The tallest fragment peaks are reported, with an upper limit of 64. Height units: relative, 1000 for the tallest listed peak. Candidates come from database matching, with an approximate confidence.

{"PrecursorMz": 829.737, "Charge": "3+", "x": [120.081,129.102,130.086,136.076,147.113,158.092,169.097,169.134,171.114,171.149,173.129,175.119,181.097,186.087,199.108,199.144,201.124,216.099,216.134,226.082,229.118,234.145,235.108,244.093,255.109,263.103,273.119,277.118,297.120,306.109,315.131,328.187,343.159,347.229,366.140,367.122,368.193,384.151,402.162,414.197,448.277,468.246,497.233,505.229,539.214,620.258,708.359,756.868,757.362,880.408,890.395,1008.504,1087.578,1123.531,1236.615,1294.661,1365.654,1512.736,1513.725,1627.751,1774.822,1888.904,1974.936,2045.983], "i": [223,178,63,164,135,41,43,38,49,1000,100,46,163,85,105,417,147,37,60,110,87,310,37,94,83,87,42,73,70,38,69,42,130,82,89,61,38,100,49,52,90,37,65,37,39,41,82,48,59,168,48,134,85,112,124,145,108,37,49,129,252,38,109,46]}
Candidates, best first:
  VVENASIFDFELDKGDM(+15.99)ETIAK (99%)
Elemental formula: C109H171N25O39S | Calculated mass: 2486.1887 Da | Share of listed intensity explained: 69% | Cleavages seen: 14 of 21
Peak labels:
immonium F	120.081
y1-H2O	129.102
y1-NH3	130.086
y1	147.113
int. NA-CO	158.092
a2	171.149
int. NA	186.087
b2	199.144
y2-NH3	201.124
int. EN-CO	216.099
int. EN-H2O	226.082
int. VE	229.118
int. FD-CO	235.108
int. EN	244.093
int. NAS-H2O	255.109
int. FD	263.103
int. NAS	273.119
int. FE	277.118
int. ENA-H2O	297.120
int. ENA	315.131
b3	328.187
int. VEN	343.159
int. ENAS	402.162
int. VENA	414.197
int. DFEL	505.229
int. FDFE	539.214
y6	708.359
y13++	756.868
y8	880.408
y9	1008.504
y10	1123.531
y11	1236.615
y12	1365.654
y13	1512.736
y14	1627.751
y15	1774.822
y17	1974.936
y18	2045.983

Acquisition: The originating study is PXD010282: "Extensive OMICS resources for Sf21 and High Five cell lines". Species in the dataset: Spodoptera frugiperda and Trichoplusia ni. Enzyme: trypsin. Fragments with a clear isotope pattern were recalculated as singly charged ions.